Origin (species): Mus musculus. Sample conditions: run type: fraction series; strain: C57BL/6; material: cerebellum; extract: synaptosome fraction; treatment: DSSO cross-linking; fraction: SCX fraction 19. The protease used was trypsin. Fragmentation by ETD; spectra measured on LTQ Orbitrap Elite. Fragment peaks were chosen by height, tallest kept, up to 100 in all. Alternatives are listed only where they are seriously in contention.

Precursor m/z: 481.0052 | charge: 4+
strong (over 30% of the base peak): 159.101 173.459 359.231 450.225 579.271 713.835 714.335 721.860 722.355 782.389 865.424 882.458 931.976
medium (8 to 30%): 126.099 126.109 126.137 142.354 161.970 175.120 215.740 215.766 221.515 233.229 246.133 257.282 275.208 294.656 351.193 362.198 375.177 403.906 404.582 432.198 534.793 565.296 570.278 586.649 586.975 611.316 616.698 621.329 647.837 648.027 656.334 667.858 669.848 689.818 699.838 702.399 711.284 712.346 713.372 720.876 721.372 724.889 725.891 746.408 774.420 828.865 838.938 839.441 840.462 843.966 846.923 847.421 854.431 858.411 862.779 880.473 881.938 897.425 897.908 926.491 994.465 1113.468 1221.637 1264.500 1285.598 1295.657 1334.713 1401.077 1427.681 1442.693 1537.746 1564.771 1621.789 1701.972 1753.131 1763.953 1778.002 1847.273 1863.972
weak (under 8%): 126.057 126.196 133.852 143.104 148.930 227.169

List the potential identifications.
VIEDGPEPRPNLRGESR - 99%

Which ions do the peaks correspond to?
z1 159.101 | y1 175.120 | z2 246.133 | z5^2+ 294.656 | z6^2+ 351.193 | c3 359.231 | z3 375.177 | z4 432.198 | z9^2+ 534.793 | c11^2+ 611.316 | z11^2+ 647.837 | c12^2+ 667.858 | z13^2+ 724.889 | c14^2+ 774.420 | z14^2+ 782.389 | c15^2+ 838.938 | c15^2+ 13C 839.441 | z15^2+ 846.923 | z15^2+ 13C 847.421 | c8 854.431 | c16^2+ 882.458 | c11 1221.637 | c12 1334.713

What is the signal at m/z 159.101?
The ion z1 gives the peak at m/z 159.101; it corresponds to the last residue (R), charge 1+.